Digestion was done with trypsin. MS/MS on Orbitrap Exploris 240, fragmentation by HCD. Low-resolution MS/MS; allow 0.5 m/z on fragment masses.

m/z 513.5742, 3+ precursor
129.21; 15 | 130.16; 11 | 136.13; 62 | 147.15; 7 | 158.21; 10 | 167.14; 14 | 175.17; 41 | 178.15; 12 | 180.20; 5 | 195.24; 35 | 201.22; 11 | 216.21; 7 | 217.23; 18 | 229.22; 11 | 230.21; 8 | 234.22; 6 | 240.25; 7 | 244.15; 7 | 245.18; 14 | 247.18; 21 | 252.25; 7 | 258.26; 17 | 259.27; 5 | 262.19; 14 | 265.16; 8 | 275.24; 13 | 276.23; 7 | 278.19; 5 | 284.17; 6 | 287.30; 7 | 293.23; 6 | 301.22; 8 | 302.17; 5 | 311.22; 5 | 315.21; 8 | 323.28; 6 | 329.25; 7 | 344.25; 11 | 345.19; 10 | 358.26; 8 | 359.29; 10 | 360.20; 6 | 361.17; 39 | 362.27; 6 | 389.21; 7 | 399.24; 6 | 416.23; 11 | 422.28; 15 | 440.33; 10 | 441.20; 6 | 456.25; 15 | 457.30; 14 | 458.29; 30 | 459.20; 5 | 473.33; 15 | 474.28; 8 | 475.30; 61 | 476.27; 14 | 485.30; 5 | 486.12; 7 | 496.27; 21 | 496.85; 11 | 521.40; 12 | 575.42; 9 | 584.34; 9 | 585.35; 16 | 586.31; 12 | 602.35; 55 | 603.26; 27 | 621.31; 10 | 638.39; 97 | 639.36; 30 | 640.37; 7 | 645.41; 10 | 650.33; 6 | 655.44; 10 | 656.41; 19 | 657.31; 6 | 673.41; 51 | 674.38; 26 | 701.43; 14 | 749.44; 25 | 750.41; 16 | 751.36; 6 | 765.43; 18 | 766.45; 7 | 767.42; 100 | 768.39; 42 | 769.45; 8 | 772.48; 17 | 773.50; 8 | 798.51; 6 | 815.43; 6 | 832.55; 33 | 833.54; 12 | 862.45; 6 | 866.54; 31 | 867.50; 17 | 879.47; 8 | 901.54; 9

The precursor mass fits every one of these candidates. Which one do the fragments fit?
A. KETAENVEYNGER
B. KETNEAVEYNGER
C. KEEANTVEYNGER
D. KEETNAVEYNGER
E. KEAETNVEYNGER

B

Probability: 0.99
Marked peaks: 136.13 Imm-Y; 158.21 y(1)-NH3; 175.17 y(1); 180.20 b(3)^2; 240.25 b(2)-H2O; 258.26 b(2); 344.25 y(3)-NH3; 359.29 b(3); 361.17 y(3); 362.27 y(3) isotope; 456.25 b(4)-NH3; 458.29 y(4)-NH3; 459.20 y(4)-NH3 isotope; 473.33 b(4); 475.30 y(4); 476.27 y(4) isotope; 584.34 b(5)-H2O; 585.35 b(5)-NH3; 602.35 b(5); 603.26 b(5) isotope; 621.31 y(5)-NH3; 638.39 y(5); 639.36 y(5) isotope; 673.41 b(6); 674.38 b(6) isotope; 767.42 y(6); 768.39 y(6) isotope; 772.48 b(7); 773.50 b(7) isotope; 866.54 y(7); 867.50 y(7) isotope; 901.54 b(8)